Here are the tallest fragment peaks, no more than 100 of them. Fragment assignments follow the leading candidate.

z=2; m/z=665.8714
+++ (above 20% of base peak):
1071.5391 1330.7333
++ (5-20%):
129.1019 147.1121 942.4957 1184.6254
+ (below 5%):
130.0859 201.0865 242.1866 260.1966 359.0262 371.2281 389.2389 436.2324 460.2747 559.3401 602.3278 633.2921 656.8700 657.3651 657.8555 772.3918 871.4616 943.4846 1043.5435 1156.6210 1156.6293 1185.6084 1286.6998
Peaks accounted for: y1 = 147.1121, y2 = 260.1966, y3 = 389.2389, y4 = 460.2747, y5 = 559.3401, b6 = 772.3918, b7 = 871.4616, b7++ = 436.2324, b8 = 942.4957, b9 = 1071.5391, b10 = 1184.6254, y1-H2O = 129.1019, y1-NH3 = 130.0859, y2-H2O = 242.1866, y3-H2O = 371.2281, a9 = 1043.5435, a10 = 1156.6293, precursor-H2O++ = 656.8700, precursor = 1330.7333, internal-AE = 201.0865
Candidate: TKREQEVAELK 99%
Modifications: none | Calculated mass: 1329.7252 Da | Precursor mass error: +2.3 ppm | Neutral mass: 1329.728 Da | Stretches of unproven order: T1-E6

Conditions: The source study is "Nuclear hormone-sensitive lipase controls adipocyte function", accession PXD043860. Organism: Homo sapiens. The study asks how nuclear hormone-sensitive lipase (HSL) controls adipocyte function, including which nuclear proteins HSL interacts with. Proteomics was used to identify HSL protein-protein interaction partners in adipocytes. enzyme=trypsin. Acquisition was done on Q Exactive. These are deconvoluted peaks, so an ion of higher charge, the precursor included, can appear at its 1+ m/z.